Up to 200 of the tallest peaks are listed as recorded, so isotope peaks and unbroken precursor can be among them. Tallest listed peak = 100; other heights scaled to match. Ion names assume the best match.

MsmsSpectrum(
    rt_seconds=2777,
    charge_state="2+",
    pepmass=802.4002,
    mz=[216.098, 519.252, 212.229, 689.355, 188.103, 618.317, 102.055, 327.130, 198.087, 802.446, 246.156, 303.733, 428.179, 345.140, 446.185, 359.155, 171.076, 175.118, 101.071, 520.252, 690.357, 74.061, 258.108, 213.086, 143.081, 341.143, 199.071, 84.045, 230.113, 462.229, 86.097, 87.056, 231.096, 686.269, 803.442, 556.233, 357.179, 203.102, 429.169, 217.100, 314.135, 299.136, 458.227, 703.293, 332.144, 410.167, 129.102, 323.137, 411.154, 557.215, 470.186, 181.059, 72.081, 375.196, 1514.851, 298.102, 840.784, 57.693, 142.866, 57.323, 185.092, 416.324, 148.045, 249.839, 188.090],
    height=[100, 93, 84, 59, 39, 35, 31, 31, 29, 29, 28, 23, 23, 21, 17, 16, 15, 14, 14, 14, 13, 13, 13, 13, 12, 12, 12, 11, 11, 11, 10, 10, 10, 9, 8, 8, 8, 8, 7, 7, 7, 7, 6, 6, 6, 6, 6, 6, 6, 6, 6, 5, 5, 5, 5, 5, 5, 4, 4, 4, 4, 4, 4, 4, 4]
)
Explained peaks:
* 175.118 = y1
* 246.156 = y2
* 375.196 = y3
* 462.229 = y4
* 519.252 = y5
* 618.317 = y6
* 689.355 = y7
* 216.098 = b2
* 345.140 = b3
* 446.185 = b4
* 703.293 = b6
* 198.087 = b2-H2O
* 199.071 = b2-NH3
* 327.130 = b3-H2O
* 428.179 = b4-H2O
* 556.233 = b5-H2O
* 557.215 = b5-NH3
* 686.269 = b6-NH3
* 87.056 = a1
* 188.103 = a2
* 203.102 = internal-TE-CO
* 213.086 = internal-TE-H2O
* 230.113 = internal-TQ
* 231.096 = internal-TE
* 258.108 = internal-QE
* 314.135 = internal-TET-H2O
* 332.144 = internal-TET
* 341.143 = internal-ETQ-H2O
* 357.179 = internal-QEV
* 359.155 = internal-ETQ
* 72.081 = immonium V
* 74.061 = immonium T
* 84.045 = immonium E-H2O
* 86.097 = immonium L/I
* 101.071 = immonium Q
* 102.055 = immonium E
* 217.100 = b2 13C
* 520.252 = y5 13C
* 690.357 = y7 13C
Likeliest peptide: NTETQEVIAVGSEAR [0.99]
Elemental formula: C65H110N20O27
Precursor error: +0.6 ppm
Matched intensity: 74%
Bond coverage: 11 of 14
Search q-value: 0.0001
From protein: Cell shape-determining protein MreB (mreB, A0ABM9MQR5)
Location: 39-53
Protein's organism: Fructobacillus tropaeoli
Observed mass: 1602.786 Da

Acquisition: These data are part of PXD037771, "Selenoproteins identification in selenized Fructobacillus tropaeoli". Organism(s): Fructobacillus tropaeoli. Recorded for this sample: strain: CRL 2034; material: cell-free extract; medium: MRSf; time: 24 h growth; extract: size-exclusion chromatography selenium peak fraction, trypsin digest. Protein cleavage by trypsin. Acquisition: HCD on Q Exactive HF.